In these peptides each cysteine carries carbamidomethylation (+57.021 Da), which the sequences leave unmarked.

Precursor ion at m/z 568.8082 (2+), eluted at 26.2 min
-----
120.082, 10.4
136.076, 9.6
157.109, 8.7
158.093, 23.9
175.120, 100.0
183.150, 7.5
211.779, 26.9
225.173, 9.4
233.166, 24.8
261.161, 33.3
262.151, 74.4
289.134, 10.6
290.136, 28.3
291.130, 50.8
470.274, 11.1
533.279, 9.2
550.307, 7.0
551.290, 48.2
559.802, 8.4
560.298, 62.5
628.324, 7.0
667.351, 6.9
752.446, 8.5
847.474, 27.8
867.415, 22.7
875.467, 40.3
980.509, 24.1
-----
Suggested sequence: RIAEIYESR
How sure: high
Modifications: none; Theoretical neutral mass: 1135.5986 Da; Cleavages seen: 5 of 8; Source protein: aldehyde dehydrogenase (NAD(+)) (BruAb2_0555, Q578G2); Protein's organism: Brucella abortus; Neutral mass: 1135.602 Da; Residues the ladder does not order: A3-E4, I5-E7
Peaks accounted for:
136.08 imm(Y)
157.11 y1-H2O
158.09 y1-NH3
175.12 y1
262.15 y2
470.27 b4
559.80 precursor-H2O++
560.30 precursor-NH3++
667.35 y5
847.47 a7
867.42 y7
875.47 b7
980.51 y8

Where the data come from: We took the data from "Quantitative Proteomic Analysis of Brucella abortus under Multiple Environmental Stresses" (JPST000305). Species: Brucella abortus. Recorded for this sample: strain: 104-M; material: cells. The sample was digested using trypsin. Instrument | Q Exactive.